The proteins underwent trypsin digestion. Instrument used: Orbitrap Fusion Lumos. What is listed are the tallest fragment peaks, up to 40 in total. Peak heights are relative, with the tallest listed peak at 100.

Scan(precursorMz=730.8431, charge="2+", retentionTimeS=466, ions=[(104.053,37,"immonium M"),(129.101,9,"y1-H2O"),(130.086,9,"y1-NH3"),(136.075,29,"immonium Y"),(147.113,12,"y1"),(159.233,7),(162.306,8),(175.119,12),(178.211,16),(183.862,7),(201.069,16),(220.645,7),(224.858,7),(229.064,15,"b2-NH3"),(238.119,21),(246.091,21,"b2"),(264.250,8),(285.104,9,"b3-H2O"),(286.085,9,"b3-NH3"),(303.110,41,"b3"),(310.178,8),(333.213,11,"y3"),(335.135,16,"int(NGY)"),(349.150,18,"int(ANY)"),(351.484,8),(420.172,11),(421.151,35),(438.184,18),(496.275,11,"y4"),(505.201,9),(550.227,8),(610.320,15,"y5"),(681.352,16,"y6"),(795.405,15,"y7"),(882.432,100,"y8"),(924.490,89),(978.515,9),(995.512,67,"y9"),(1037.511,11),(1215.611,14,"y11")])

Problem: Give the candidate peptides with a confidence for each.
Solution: {"MNGYISNANYSVK": "confident"}

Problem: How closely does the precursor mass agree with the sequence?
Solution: The calculated m/z equals 730.8456; accordingly, the error equals -3.4 ppm.